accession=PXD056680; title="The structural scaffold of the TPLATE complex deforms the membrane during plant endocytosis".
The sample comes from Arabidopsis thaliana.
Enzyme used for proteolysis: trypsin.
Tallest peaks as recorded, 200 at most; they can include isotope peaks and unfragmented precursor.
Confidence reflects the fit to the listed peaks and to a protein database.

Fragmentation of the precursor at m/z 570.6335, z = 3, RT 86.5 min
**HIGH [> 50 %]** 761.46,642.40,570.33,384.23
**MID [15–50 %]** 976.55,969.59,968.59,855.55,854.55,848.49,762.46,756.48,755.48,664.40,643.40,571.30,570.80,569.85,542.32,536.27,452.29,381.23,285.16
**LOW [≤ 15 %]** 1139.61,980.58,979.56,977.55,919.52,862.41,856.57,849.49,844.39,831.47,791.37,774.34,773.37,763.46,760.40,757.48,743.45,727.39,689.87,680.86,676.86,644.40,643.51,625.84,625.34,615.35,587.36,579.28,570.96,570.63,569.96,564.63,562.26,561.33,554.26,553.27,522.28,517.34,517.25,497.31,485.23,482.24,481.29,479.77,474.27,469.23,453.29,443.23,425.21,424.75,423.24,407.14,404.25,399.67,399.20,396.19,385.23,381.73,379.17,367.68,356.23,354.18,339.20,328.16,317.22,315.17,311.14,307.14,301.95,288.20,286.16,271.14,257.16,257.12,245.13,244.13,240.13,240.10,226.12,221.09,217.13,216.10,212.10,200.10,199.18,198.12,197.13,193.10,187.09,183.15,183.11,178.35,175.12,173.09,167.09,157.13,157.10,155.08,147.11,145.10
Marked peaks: y1+ +K at 147.11, y3+ +GL at 317.22, y4+ +S at 404.25, y5+ +L at 517.34, y6+ +F at 664.40, y7+ +P at 761.46, y7++ at 381.23, y8+ +S at 848.49, y8++ at 424.75, y9+ +A at 919.52, y10+ +G at 976.55, y11+ +Y at 1139.61, b2+ +AT at 173.09, b3+ +A at 244.13, b4+ +A at 315.17, b5+ +Q at 443.23, b8+ +QYG at 791.37, b9+ +A at 862.41, y7-H2O+ at 743.45, y8-NH3+ at 831.47, y10-H2O++ at 479.77, y12-H2O++ at 625.34, y12-NH3++ at 625.84, y15-H2O++ at 760.40, b2-H2O+ at 155.08, b3-H2O+ at 226.12, b5-H2O+ at 425.21, b6-H2O+ at 553.27, b6-NH3+ at 554.26, b8-NH3+ at 774.34, b9-H2O+ at 844.39, a2+ at 145.10, precursor-H2O+++ at 564.63, int GAS at 216.10, int AAQ at 271.14, int AQQ at 328.16, int AAQQ at 399.20, int PFLSGL at 615.35, y7++ isotope at 381.73, y7+ isotope at 762.46, y7+ 2nd isotope at 763.46, y8+ isotope at 849.49, y10+ isotope at 977.55
Rank 1: ATAAQQYGASPFLSGLK, 99%
PTMs: none; Chemical formula: C77H120N20O24; Mass error: +0.1 ppm; Explained intensity: 32%; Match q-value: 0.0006; Observed mass: 1708.879 Da; Specificity: one end was not made by the enzyme; Order not shown by the fragments: A1-T2, G15-L16